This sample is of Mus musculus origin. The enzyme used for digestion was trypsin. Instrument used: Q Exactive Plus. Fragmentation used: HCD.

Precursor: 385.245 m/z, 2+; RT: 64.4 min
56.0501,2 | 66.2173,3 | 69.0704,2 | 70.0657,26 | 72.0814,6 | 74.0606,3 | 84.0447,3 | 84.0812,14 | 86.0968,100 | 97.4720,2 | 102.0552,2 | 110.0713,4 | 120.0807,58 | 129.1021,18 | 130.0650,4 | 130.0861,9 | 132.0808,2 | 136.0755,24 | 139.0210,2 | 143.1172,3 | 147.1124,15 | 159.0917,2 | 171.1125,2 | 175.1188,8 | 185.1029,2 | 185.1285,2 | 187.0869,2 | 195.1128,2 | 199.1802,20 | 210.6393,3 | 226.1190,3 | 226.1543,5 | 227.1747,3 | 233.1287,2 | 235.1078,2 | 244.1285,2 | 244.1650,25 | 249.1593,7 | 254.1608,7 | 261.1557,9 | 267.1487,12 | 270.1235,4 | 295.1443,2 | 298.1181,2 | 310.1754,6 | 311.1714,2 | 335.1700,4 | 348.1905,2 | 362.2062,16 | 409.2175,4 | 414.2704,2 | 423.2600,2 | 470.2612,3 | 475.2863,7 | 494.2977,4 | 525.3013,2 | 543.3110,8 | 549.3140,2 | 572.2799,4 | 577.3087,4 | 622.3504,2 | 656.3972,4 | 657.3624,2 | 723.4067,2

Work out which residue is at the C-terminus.
K (lysine).

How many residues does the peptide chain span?
Peptide length = 7 residues.

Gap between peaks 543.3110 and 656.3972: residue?
Spacing 113.0862 -> leucine or isoleucine (L/I), residue mass 113.0841.

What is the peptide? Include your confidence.
LIEGLPK
Match confidence: secure
Not ruled out: none

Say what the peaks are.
{"70.0657": "imm. P", "84.0447": "imm. E-18", "84.0812": "imm. K-17", "86.0968": "imm. L/I", "102.0552": "imm. E", "129.1021": "y1-18", "130.0861": "y1-17", "143.1172": "int GL-28", "147.1124": "y1", "171.1125": "int GL", "199.1802": "a2", "226.1543": "y2-18", "227.1747": "b2", "244.1650": "y2", "414.2704": "y4", "525.3013": "y5-18", "543.3110": "y5", "656.3972": "y6"}

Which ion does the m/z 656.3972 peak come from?
Ion: y6. m/z: 656.3972. Corresponds to the last 6 residues (IEGLPK), charge 1+.

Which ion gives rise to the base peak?
Peak m/z 86.0968 -> imm. L/I: the immonium ion of leucine or isoleucine.

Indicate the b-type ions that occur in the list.
b2.